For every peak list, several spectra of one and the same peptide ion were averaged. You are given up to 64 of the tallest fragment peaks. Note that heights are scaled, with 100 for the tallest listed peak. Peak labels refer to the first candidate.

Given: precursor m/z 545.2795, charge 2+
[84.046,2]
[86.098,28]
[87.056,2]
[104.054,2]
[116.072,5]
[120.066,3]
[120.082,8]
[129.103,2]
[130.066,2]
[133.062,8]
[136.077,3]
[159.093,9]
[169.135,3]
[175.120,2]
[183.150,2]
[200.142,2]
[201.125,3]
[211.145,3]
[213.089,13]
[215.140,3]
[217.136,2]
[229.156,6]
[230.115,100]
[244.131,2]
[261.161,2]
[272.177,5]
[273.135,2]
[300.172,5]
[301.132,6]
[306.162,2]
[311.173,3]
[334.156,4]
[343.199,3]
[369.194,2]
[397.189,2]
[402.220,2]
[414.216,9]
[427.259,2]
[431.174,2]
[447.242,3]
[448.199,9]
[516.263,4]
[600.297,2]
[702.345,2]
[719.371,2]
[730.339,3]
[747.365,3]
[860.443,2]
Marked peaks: 133.062 [y1]; 230.115 [y2]; 343.199 [y3]; 300.172 [b2]; 414.216 [b3]; 600.297 [b4]; 747.365 [b5]; 860.443 [b6]; 213.089 [y2-NH3]; 397.189 [b3-NH3]; 730.339 [b5-NH3]; 272.177 [a2]; 719.371 [a5]; 183.150 [internal-IP-CO]; 211.145 [internal-IP]; 261.161 [internal-FI]; 273.135 [internal-NW-CO]; 301.132 [internal-NW]; 306.162 [internal-WF-CO]; 334.156 [internal-WF]; 447.242 [internal-WFI]; 448.199 [internal-NWF]; 86.098 [imm. L/I]; 87.056 [imm. N]; 120.082 [imm. F]; 159.093 [imm. W]
Potential peptides:
1. WLNWFIPN (firm, 99%)
Modified residues: none | Formula: C56H72N12O11 | Cleavages seen: 6 of 7

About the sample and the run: In terms of species, the sample is from Escherichia coli. Fragmentation type: HCD.